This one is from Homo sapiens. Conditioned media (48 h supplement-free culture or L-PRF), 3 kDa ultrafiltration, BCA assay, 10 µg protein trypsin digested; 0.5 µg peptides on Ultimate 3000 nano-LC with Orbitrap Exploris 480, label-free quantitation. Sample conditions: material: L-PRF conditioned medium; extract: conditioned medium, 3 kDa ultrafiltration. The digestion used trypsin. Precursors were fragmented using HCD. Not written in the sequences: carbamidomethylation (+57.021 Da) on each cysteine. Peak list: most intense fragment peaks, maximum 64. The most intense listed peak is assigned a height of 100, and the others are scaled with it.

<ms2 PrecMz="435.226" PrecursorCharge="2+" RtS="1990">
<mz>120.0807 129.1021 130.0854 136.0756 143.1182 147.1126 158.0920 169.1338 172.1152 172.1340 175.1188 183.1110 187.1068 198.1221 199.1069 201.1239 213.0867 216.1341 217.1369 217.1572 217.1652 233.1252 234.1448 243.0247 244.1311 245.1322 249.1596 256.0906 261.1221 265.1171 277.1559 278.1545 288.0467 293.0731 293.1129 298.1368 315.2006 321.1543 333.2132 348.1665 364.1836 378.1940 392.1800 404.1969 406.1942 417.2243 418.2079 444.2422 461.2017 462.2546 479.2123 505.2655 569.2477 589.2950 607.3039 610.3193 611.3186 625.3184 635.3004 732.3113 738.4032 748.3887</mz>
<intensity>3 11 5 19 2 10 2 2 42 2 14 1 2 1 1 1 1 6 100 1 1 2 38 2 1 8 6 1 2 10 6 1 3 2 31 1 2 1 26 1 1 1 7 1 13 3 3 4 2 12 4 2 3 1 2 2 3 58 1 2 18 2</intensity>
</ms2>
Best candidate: MIYEVSK
How sure: almost certain, 99%
Formula: C39H64N8O12S
Explained intensity: 77%
Bond coverage: 6 of 6
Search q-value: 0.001
Taxon: Homo sapiens
Measured neutral mass: 868.437 Da
Peptide ends: one end was not made by the enzyme
Identified fragments: 129.10 is y_1-H2O | 130.09 is y_1-NH3 | 136.08 is Y immonium | 147.11 is y_1 | 187.11 is int(VS) | 216.13 is y_2-H2O | 217.14 is a_2 | 234.14 is y_2 | 245.13 is b_2 | 249.16 is int(IY-CO) | 265.12 is int(YE-CO) | 277.16 is int(IY) | 293.11 is int(YE) | 315.20 is y_3-H2O | 333.21 is y_3 | 392.18 is int(YEV) | 406.19 is int(IYE) | 444.24 is y_4-H2O | 462.25 is y_4 | 479.21 is int(YEVS) | 505.27 is int(IYEV) | 607.30 is y_5-H2O | 625.32 is y_5 | 738.40 is y_6